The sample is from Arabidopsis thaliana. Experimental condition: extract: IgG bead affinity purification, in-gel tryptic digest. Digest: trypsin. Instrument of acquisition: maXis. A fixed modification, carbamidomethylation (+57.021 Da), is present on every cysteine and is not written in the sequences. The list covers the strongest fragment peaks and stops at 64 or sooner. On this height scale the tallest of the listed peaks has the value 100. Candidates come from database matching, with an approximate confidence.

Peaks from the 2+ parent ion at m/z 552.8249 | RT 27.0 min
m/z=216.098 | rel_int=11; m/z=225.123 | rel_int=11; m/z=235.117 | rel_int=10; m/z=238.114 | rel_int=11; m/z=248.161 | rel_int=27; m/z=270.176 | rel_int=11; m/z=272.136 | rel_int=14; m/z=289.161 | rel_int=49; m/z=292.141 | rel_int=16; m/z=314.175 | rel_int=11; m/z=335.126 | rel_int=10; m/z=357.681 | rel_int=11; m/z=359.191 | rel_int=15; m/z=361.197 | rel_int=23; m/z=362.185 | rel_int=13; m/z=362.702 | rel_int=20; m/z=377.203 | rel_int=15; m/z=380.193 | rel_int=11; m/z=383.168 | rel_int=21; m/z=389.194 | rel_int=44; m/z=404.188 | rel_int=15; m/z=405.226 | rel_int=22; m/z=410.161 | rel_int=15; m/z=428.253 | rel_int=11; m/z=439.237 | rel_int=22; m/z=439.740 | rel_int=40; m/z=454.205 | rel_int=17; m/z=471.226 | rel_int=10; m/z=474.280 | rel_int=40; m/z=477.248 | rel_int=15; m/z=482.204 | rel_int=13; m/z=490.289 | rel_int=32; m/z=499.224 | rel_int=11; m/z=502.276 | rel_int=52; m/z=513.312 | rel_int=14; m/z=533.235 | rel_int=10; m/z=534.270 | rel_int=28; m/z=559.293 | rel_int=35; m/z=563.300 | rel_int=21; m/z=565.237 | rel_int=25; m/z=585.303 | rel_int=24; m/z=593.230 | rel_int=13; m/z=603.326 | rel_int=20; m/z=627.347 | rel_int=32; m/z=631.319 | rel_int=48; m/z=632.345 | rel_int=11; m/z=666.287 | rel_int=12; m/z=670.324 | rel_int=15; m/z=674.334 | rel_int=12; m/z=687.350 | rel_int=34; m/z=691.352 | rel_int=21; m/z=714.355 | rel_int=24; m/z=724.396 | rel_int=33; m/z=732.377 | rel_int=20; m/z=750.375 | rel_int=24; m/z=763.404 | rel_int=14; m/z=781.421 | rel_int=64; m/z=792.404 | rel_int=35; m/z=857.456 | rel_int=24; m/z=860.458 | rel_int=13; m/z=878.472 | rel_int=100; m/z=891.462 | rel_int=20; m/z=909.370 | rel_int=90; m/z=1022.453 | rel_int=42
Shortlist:
1) LLPGPHLETK (high)
PTMs: none; Elemental formula: C51H85N13O14; Calculated mass: 1103.6339 Da; Precursor mass error: +1.2 ppm; Intensity explained: 41%; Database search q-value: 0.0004
Labelled peaks: 878.472: y(8) | 781.421: y(7) | 502.276: int. PGPHL | 631.319: int. PGPHLE | 389.194: int. PGPH | 439.740: y(8)(2+) | 724.396: y(6) | 490.289: y(4) | 627.347: y(5) | 248.161: y(2) | 405.226: int. GPHL | 362.702: y(6)(2+) | 292.141: int. GPH | 359.191: y(3)-H2O | 377.203: y(3) | 477.248: int. PHLE | 763.404: y(7)-H2O | 362.185: int. HLE-H2O | 860.458: y(8)-H2O | 314.175: y(5)(2+) | 380.193: int. HLE